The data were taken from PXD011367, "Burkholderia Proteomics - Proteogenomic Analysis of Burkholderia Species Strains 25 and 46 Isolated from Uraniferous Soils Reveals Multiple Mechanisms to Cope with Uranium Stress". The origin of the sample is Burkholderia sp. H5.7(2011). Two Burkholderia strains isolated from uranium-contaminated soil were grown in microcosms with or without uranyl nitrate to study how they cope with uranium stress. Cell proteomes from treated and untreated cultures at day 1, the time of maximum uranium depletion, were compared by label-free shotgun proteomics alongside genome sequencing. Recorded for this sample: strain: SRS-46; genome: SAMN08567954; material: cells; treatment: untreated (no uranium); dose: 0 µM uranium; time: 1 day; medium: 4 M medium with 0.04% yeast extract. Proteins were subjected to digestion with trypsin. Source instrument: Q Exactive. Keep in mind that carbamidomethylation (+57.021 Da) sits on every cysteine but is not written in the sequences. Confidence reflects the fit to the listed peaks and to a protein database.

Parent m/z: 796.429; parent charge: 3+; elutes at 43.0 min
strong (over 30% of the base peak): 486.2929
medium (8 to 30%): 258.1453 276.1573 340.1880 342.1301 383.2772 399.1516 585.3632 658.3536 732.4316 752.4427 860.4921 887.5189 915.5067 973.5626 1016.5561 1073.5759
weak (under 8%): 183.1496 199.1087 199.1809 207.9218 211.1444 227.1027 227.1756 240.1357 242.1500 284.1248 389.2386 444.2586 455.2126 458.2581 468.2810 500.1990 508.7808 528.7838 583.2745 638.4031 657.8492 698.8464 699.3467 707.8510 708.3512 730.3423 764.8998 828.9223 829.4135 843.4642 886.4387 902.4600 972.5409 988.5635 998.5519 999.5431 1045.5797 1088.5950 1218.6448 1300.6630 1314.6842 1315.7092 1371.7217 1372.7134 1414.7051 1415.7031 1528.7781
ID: IIRPSANYTGPEDLQFVPIEK
Est. probability: 0.99
Molecular formula: C109H171N27O33 | Bond coverage: 15 of 20 | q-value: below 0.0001 | Observed mass: 2386.265 Da | Order not fixed by the main ion series: P4-A6, P11-E12, E20-K21
Ions assigned: 276.1573: y2+; 389.2386: y3+; 486.2929: y4+; 585.3632: y5+; 732.4316: y6+; 860.4921: y7+; 973.5626: y8+; 1088.5950: y9+; 1314.6842: y11+; 657.8492: y11++; 1371.7217: y12+; 227.1756: b2+; 383.2772: b3+; 638.4031: b6+; 752.4427: b7+; 915.5067: b8+; 458.2581: b8++; 1016.5561: b9+; 508.7808: b9++; 1073.5759: b10+; 1414.7051: b13+; 707.8510: b13++; 258.1453: y2-H2O+; 468.2810: y4-H2O+; 843.4642: y7-NH3+; 902.4600: y16-NH3++; 998.5519: b9-H2O+; 999.5431: b9-NH3+; 528.7838: b10-NH3++; 698.8464: b13-H2O++; 699.3467: b13-NH3++; 199.1809: a2+; 988.5635: a9+; 1045.5797: a10+; 183.1496: int(PI-CO); 199.1087: int(PE-CO); 211.1444: int(PI); 227.1027: int(PE); 242.1500: int(LQ); 284.1248: int(GPE); 340.1880: int(PIE); 342.1301: int(PED); 399.1516: int(GPED); 455.2126: int(PEDL); 583.2745: int(PEDLQ); 730.3423: int(PEDLQF); 658.3536: y11++ isotope; 708.3512: b13++ isotope; 1372.7134: y12+ isotope; 1415.7031: b13+ isotope